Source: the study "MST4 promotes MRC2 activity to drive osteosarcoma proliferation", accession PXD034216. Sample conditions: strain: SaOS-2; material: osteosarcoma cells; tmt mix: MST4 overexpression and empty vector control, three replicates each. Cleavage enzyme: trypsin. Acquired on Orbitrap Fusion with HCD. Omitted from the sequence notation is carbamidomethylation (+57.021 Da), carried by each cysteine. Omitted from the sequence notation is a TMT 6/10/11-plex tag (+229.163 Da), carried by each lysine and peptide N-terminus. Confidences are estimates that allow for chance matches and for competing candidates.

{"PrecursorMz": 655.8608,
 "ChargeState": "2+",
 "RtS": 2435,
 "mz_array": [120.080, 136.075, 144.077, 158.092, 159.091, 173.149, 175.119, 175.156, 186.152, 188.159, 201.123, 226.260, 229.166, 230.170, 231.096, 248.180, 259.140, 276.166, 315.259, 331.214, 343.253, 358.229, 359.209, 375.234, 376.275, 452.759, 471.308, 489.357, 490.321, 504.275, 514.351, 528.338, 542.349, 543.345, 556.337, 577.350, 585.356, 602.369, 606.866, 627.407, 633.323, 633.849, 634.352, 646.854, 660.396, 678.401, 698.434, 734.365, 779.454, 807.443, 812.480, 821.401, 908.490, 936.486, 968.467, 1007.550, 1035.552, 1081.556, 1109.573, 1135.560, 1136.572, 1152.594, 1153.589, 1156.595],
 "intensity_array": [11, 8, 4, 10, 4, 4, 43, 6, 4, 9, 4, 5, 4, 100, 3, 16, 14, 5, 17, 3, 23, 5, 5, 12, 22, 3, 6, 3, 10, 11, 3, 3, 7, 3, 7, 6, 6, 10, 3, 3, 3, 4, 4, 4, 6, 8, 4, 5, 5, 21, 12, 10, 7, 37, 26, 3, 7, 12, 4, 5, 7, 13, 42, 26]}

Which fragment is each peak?
175.119 y1+; 276.166 y2+; 375.234 y3+; 504.275 y4+; 633.323 y5+; 734.365 y6+; 821.401 y7+; 968.467 y8+; 343.253 b1+; 490.321 b2+; 577.350 b3+; 678.401 b4+; 807.443 b5+; 936.486 b6+; 1035.552 b7+; 158.092 y1-NH3+; 259.140 y2-NH3+; 660.396 b4-H2O+; 315.259 a1+; 908.490 a6+; 646.854 precursor-H2O++; 201.123 internal VT; 231.096 internal TE; 120.080 imm. F; 230.170 cleaved tag

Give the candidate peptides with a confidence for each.
LFSTEEVTR
Chance of being right: 0.99

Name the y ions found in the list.
y1, y2, y3, y4, y5, y6, y7 and y8.

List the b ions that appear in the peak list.
b1, b2, b3, b4, b5, b6 and b7.

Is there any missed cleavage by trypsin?
None present.